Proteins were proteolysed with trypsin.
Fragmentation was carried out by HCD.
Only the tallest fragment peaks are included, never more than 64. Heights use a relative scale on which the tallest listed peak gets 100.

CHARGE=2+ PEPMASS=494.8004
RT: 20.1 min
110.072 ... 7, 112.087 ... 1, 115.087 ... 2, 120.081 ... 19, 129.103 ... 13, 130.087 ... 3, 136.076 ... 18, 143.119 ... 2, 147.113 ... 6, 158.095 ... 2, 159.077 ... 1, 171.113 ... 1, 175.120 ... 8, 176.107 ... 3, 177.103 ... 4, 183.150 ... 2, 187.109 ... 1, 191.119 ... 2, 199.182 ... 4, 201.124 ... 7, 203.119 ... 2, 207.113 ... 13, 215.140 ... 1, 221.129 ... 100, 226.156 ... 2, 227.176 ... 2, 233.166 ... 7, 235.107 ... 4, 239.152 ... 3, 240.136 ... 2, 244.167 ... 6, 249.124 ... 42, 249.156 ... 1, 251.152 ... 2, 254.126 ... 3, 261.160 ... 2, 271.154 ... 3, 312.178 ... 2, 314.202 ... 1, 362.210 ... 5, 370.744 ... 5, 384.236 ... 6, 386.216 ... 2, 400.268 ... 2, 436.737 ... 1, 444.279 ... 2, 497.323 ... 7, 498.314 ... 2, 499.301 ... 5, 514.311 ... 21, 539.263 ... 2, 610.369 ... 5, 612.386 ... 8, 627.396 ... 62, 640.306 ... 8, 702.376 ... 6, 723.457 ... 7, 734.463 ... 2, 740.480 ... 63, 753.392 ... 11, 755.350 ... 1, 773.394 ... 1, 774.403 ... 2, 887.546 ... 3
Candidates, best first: {"TFILNRPK": 0.99}
Modifications: none; Error: -0.3 ppm; Matched intensity: 74%; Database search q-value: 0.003; Neutral mass: 987.586 Da
Identified fragments:
147.113	y1
244.167	y2
400.268	y3
514.311	y4
627.396	y5
314.202	y5++
740.480	y6
370.744	y6++
887.546	y7
444.279	y7++
249.124	b2
362.210	b3
129.103	y1-H2O
130.087	y1-NH3
226.156	y2-H2O
610.369	y5-NH3
723.457	y6-NH3
221.129	a2
199.182	IL-CO internal
227.176	IL internal
233.166	FI-CO internal
261.160	FI internal
271.154	NR internal
384.236	LNR internal
497.323	ILNR internal
112.087	R-NH3 immonium
120.081	F immonium